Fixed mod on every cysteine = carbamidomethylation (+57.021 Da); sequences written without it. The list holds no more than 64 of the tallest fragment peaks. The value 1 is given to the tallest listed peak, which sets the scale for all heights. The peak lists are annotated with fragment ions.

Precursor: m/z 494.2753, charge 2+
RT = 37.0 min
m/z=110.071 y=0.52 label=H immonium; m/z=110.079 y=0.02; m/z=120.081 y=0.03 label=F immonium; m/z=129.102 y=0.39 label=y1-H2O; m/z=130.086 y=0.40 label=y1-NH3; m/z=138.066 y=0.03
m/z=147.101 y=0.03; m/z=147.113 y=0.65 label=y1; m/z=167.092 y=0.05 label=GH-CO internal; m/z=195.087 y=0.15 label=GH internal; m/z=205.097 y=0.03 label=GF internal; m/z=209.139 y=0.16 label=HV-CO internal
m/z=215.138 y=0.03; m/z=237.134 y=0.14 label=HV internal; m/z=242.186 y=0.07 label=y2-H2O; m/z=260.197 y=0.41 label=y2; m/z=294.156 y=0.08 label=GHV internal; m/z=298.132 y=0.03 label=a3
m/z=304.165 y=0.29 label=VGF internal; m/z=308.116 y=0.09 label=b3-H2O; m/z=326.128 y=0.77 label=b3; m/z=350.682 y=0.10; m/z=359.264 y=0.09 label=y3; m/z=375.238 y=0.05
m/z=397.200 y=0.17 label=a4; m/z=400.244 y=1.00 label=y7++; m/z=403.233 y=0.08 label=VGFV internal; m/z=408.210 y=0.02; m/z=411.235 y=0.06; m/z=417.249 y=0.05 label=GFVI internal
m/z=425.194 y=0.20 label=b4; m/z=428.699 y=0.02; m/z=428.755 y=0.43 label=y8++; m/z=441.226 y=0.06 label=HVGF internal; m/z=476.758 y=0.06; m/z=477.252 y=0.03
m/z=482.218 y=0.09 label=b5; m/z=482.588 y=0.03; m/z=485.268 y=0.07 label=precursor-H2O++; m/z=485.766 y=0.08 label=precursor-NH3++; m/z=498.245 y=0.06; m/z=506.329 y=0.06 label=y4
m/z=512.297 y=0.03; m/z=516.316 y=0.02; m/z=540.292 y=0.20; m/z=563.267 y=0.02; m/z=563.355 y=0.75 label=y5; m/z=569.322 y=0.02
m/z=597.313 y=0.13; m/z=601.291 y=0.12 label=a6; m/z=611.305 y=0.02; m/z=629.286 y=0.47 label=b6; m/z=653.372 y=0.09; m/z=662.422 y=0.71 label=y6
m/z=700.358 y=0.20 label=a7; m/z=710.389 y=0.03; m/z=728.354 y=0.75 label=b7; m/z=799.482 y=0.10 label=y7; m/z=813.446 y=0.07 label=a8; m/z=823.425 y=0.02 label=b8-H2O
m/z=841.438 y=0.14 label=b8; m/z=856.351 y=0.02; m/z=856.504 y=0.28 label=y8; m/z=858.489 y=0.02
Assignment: MGHVGFVIK (confidence 99%)
Elemental formula: C46H74N12O10S
Precursor mass error: -1.1 ppm
Intensity explained: 90%
Protein match: Syntenin-2 (SDCBP2, Q9H190)
Residues: 200-208
Taxon: Homo sapiens
Measured neutral mass: 986.536 Da

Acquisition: This one is from Homo sapiens. The data were collected using HCD fragmentation.